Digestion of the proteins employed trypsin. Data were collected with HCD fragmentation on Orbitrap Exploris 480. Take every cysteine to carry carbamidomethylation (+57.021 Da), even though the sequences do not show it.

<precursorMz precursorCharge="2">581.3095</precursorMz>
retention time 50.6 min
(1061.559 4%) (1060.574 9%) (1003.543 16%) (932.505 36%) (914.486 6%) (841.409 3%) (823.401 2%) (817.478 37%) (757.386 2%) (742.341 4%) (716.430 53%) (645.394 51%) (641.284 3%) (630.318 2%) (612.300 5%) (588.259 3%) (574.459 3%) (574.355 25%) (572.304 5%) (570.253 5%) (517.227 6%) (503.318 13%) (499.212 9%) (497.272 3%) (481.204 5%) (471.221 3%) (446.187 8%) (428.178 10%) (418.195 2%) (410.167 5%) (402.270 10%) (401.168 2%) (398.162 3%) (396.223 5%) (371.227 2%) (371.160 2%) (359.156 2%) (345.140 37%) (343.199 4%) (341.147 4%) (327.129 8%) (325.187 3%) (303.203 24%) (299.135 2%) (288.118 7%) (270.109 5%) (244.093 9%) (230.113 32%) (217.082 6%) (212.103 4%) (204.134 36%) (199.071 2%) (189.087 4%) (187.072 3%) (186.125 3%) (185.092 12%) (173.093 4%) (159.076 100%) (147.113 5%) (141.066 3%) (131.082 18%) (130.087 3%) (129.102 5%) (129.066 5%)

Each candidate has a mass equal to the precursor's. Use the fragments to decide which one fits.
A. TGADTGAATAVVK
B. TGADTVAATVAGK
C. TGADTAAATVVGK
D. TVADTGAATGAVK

(C)
b and y ion matches: 10 for A, 11 for B, 17 for C and 2 for D.

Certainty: 99%
Assigned peaks:
129.066 → internal GA
129.102 → y1-H2O
130.087 → y1-NH3
131.082 → a2
141.066 → b2-H2O
147.113 → y1
159.076 → b2
173.093 → internal TA
186.125 → y2-H2O
187.072 → internal AD
189.087 → internal DT-CO
199.071 → internal DT-H2O
204.134 → y2
212.103 → b3-H2O
217.082 → internal DT
230.113 → b3
244.093 → internal GAD
270.109 → internal ADT-H2O
288.118 → internal ADT
303.203 → y3
327.129 → b4-H2O
343.199 → internal AATV
345.140 → b4
359.156 → internal ADTA
371.227 → internal ATVV
402.270 → y4
418.195 → a5
428.178 → b5-H2O
446.187 → b5
499.212 → b6-H2O
503.318 → y5
517.227 → b6
570.253 → b7-H2O
572.304 → prec-H2O 2+
574.355 → y6
588.259 → b7
641.284 → b8-H2O
645.394 → y7
716.430 → y8
742.341 → b9-H2O
817.478 → y9
841.409 → b10-H2O
914.486 → y10-H2O
932.505 → y10
1003.543 → y11